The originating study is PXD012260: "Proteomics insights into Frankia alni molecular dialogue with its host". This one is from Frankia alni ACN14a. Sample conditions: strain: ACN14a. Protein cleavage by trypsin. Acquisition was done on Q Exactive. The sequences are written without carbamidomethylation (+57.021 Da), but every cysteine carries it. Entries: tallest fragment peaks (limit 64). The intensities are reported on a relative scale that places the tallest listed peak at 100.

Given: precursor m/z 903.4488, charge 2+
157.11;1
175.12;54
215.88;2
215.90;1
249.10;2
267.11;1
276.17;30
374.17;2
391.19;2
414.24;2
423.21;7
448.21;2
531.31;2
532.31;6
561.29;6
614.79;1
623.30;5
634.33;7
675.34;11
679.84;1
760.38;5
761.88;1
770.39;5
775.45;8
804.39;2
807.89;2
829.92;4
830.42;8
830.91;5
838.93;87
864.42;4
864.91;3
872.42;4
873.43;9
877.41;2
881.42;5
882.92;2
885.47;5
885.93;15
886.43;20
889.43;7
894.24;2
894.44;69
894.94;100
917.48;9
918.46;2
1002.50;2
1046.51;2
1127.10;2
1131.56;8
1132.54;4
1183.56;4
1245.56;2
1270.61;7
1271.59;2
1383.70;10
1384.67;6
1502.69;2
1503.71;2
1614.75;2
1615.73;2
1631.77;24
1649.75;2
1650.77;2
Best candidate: EHRLSHELENIGTDR - 99%
Modified residues: none | Molecular formula: C74H120N26O27 | Error: +0.8 ppm | Share of listed intensity explained: 75% | Bonds covered: 13 of 14 | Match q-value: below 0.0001 | Source protein: Trigger factor (tig, Q0RPH4) | Taxon: Frankia alni | Stretches of unproven order: T13-D14
Peak assignments: y1-H2O+ = 157.11, y1+ = 175.12, b2-H2O+ = 249.10, b2+ = 267.11, y3-NH3+ = 374.17, y3+ = 391.19, b3+ = 423.21, y4+ = 448.21, y5+ = 561.29, b10-NH3++ = 614.79, b10++ = 623.30, y6+ = 675.34, b11++ = 679.84, b6+ = 760.38, y13-NH3++ = 761.88, y13++ = 770.39, y7+ = 804.39, b14-NH3++ = 807.89, y14-H2O++ = 829.92, y14-NH3++ = 830.42, y14++ = 838.93, b7-NH3+ = 872.42, b7+ = 889.43, p-H2O++ = 894.44, p-NH3++ = 894.94, y8+ = 917.48, b8+ = 1002.50, y9+ = 1046.51, b9+ = 1131.56, y10+ = 1183.56, y11+ = 1270.61, y12+ = 1383.70, b14-NH3+ = 1614.75, b14+ = 1631.77